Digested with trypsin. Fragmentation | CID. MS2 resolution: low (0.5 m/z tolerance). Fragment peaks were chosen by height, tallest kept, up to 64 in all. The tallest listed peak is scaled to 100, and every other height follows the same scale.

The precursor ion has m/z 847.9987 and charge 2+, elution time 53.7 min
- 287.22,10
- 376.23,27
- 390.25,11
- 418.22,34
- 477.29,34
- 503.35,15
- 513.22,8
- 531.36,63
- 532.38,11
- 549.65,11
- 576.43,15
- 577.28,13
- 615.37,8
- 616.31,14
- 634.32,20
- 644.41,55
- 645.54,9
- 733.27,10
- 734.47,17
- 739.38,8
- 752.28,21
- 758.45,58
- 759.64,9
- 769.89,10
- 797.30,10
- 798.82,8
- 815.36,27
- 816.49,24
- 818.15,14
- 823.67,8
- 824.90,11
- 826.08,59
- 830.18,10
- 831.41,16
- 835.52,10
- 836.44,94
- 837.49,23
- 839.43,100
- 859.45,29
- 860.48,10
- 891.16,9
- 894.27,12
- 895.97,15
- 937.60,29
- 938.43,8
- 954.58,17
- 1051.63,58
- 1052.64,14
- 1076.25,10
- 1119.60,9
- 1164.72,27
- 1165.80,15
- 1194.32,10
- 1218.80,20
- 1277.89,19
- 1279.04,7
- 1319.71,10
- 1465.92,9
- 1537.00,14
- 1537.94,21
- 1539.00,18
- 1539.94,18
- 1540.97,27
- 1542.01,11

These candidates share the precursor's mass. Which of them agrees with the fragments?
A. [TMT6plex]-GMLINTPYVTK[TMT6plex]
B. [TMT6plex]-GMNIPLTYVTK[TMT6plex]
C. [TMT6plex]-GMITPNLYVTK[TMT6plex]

A - [TMT6plex]-GMLINTPYVTK[TMT6plex]. b and y ions matched in the spectrum: 18 for A, 12 for B and 13 for C.

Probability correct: 99%
Fragment assignments:
287.22 b1
376.23 y1
390.25 a2
418.22 b2
477.29 y2
503.35 a3
513.22 b3-18
531.36 b3
532.38 b3 13C
576.43 y3
644.41 b4
645.54 b4 13C
739.38 y4
758.45 b5
759.64 b5 13C
836.44 y5
837.49 y5 13C
839.43 precursor-18^2+
859.45 b6
860.48 b6 13C
937.60 y6
938.43 y6 13C
1051.63 y7
1052.64 y7 13C
1119.60 b8
1164.72 y8
1165.80 y8 13C
1218.80 b9
1277.89 y9
1279.04 y9 13C
1319.71 b10